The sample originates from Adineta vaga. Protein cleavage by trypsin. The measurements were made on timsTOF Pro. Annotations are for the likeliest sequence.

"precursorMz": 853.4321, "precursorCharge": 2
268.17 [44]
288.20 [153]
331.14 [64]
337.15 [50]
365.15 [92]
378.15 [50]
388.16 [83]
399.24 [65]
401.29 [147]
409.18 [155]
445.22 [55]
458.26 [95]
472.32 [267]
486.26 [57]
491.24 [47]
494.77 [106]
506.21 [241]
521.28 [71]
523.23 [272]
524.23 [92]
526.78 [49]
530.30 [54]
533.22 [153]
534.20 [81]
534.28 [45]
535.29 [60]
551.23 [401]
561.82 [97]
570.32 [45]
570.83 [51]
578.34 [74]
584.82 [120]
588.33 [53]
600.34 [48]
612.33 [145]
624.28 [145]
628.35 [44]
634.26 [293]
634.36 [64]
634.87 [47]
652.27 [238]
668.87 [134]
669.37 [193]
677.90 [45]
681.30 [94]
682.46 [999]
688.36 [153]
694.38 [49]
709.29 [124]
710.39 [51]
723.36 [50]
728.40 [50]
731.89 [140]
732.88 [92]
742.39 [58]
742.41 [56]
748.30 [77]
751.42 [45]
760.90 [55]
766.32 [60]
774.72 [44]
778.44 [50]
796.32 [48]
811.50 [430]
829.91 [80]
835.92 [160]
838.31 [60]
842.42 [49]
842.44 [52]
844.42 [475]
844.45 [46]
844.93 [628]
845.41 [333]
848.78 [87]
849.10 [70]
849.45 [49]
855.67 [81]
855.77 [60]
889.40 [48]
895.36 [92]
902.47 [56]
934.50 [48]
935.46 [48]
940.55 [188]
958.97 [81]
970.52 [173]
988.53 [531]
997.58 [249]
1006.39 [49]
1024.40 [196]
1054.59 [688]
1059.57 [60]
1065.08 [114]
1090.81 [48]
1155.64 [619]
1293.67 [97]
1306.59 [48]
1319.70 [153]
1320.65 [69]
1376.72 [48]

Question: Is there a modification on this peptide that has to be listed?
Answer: No, there is none to report.

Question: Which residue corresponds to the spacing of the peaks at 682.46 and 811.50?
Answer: A residue mass of 129.04, that of glutamate (E), matches the observed gap of 129.04.

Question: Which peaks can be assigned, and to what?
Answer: y2 +LR 288.20 | y3 +L 401.29 | y4 +A 472.32 | y6 +PL 682.46 | y7 +E 811.50 | y8 +E 940.55 | y9 +G 997.58 | y10 +G 1054.59 | y11 +T 1155.64 | y13++ +GY 688.36 | y14++ +S 731.89 | b3 +WGS 331.14 | b4 +G 388.16 | b5 +Y 551.23 | b6 +T 652.27 | b7 +G 709.29 | b8 +G 766.32 | b9 +E 895.36 | b10 +E 1024.40 | y14-NH3++ 723.36 | b5-H2O 533.22 | b6-H2O 634.26 | b8-H2O 748.30 | b10-H2O 1006.39 | a5 523.23 | a6 624.28 | a7 681.30 | precursor-H2O++ 844.42 | precursor-NH3++ 844.93 | int(GSGY) 365.15

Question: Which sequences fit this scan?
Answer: WGSGYTGGEEPLALLR, near certain, 98%

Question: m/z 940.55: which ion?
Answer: The ion observed at m/z 940.55 is y8. It represents the last 8 residues (EEPLALLR), charge 1+.

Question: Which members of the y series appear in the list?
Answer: y2, y3, y4, y6, y7, y8, y9, y10, y11, y13 and y14.